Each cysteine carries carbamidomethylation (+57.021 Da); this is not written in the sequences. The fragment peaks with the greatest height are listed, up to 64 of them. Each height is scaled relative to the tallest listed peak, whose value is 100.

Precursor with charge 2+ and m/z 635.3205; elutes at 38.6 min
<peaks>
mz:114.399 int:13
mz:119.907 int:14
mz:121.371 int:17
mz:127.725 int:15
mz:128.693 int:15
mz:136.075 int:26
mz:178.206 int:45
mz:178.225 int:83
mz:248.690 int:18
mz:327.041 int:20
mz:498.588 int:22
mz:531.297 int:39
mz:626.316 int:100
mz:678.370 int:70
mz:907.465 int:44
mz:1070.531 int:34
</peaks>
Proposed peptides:
  QAYTQFGGK[GG]R	90%
Elemental formula: C55H84N18O17; Calculated monoisotopic mass: 1268.6262 Da; Mass error: +0.2 ppm; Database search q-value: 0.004; Source protein: Proteasome subunit alpha type-4 (PSMA4, P25789); Residues: 119-128; Observed mass: 1268.626 Da
Annotated peaks:
<peaks>
mz:114.399 int:13 ?
mz:119.907 int:14 ?
mz:121.371 int:17 ?
mz:127.725 int:15 ?
mz:128.693 int:15 ?
mz:136.075 int:26 immonium Y
mz:178.206 int:45 ?
mz:178.225 int:83 ?
mz:248.690 int:18 ?
mz:327.041 int:20 ?
mz:498.588 int:22 ?
mz:531.297 int:39 y4
mz:626.316 int:100 parent-H2O++
mz:678.370 int:70 y5
mz:907.465 int:44 y7
mz:1070.531 int:34 y8
</peaks>

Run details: This sample is of Homo sapiens origin. Sample details: strain: HEK293T; material: cells; genotype: mysterin wild type overexpression; extract: K-ε-GG ubiquitin remnant peptide enrichment. The proteins underwent trypsin digestion. MS instrument: Orbitrap Fusion Lumos | fragmentation: HCD.